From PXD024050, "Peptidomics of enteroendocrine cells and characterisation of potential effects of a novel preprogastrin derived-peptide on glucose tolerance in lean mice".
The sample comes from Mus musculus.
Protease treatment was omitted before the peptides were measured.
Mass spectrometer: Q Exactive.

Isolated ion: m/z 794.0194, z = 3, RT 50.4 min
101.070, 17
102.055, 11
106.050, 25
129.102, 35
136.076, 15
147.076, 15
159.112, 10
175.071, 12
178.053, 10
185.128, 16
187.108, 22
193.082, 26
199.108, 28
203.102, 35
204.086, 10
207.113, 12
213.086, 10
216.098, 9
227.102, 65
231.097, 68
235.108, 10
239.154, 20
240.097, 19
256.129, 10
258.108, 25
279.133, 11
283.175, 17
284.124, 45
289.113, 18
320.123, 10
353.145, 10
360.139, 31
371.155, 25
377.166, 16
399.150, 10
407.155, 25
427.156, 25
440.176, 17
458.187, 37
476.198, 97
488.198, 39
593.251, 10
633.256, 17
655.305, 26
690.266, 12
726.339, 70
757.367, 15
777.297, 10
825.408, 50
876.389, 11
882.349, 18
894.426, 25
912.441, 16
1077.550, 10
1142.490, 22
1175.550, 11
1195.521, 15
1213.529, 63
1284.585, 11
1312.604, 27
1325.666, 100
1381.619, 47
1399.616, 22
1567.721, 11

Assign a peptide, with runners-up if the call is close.
TEEQPGKEDQAVSVSFGDPEGSS (secure)

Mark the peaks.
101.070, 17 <imm. Q>
102.055, 11 <imm. E>
106.050, 25 <y1>
129.102, 35 <?>
136.076, 15 <?>
147.076, 15 <?>
159.112, 10 <?>
175.071, 12 <y2-H2O>
178.053, 10 <?>
185.128, 16 <?>
187.108, 22 <?>
193.082, 26 <y2>
199.108, 28 <?>
203.102, 35 <a2>
204.086, 10 <?>
207.113, 12 <?>
213.086, 10 <b2-H2O>
216.098, 9 <?>
227.102, 65 <?>
231.097, 68 <b2>
235.108, 10 <?>
239.154, 20 <?>
240.097, 19 <?>
256.129, 10 <?>
258.108, 25 <?>
279.133, 11 <?>
283.175, 17 <int PGK>
284.124, 45 <int PEG>
289.113, 18 <?>
320.123, 10 <int FGD>
353.145, 10 <?>
360.139, 31 <b3>
371.155, 25 <int PEGS>
377.166, 16 <?>
399.150, 10 <int GDPE>
407.155, 25 <int SFGD>
427.156, 25 <?>
440.176, 17 <?>
458.187, 37 <y5-H2O>
476.198, 97 <y5>
488.198, 39 <b4>
593.251, 10 <?>
633.256, 17 <?>
655.305, 26 <int PGKEDQ>
690.266, 12 <?>
726.339, 70 <?>
757.367, 15 <?>
777.297, 10 <y8-H2O>
825.408, 50 <?>
876.389, 11 <?>
882.349, 18 <y9>
894.426, 25 <?>
912.441, 16 <?>
1077.550, 10 <?>
1142.490, 22 <b10>
1175.550, 11 <?>
1195.521, 15 <b11-H2O>
1213.529, 63 <b11>
1284.585, 11 <?>
1312.604, 27 <b12>
1325.666, 100 <?>
1381.619, 47 <b13-H2O>
1399.616, 22 <b13>
1567.721, 11 <b15-H2O>

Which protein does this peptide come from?
Alpha-defensin 23 (Defa23, Q5G866), residues 31 to 53; the same sequence is also encoded elsewhere (other genes: 1).

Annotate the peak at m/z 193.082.
That peak, m/z 193.082, is y2: the last 2 residues (SS), charge 1+.